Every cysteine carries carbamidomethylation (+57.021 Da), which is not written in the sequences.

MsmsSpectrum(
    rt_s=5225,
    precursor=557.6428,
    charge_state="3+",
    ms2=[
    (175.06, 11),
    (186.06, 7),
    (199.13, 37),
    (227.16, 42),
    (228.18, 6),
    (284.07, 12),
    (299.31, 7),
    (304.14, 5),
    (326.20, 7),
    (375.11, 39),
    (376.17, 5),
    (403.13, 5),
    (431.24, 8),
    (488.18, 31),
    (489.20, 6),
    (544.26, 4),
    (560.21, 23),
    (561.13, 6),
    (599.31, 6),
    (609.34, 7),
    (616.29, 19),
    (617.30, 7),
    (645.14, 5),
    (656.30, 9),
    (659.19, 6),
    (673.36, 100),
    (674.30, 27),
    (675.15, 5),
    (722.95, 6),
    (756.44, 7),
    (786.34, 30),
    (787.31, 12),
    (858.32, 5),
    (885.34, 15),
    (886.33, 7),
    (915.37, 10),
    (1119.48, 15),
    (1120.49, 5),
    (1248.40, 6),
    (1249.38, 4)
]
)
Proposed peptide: IIVPEGFEIGQIAER, 99%
Theoretical neutral mass: 1669.9039 Da
Intensity explained: 85%
Cleavages seen: 12 of 14
Species: Filifactor alocis
Observed mass: 1669.907 Da
Order not shown by the fragments: P4-E5
Fragment assignments: {"y1": 175.06, "a2": 199.13, "b2": 227.16, "y2": 304.14, "b3": 326.20, "y3": 375.11, "y3+i": 376.17, "y4": 488.18, "y4+i": 489.20, "y10^2": 560.21, "y5-17": 599.31, "b6": 609.34, "y5": 616.29, "y5+i": 617.30, "y6-17": 656.30, "y6": 673.36, "y6+i": 674.30, "y13^2": 722.95, "b7": 756.44, "y7": 786.34, "y7+i": 787.31, "b8": 885.34, "b8+i": 886.33, "y8": 915.37, "y10": 1119.48, "y10+i": 1120.49}

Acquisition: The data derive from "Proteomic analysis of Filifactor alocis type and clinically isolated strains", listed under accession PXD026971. Organism: Filifactor alocis. The study compares the whole proteomes of a Filifactor alocis reference strain and nine clinical oral isolates by label-free quantification, in triplicate cultures per strain. Strains carrying the RTX toxin gene ftxA are compared with strains lacking it. Experimental condition: material: cells; medium: fastidious anaerobe agar; time: 3 days; extract: tryptic digest (PreOmics iST). Cleaved with trypsin. The mass spectrometer used was Orbitrap Fusion, with HCD as the fragmentation method. MS2 resolution: low (0.5 m/z tolerance).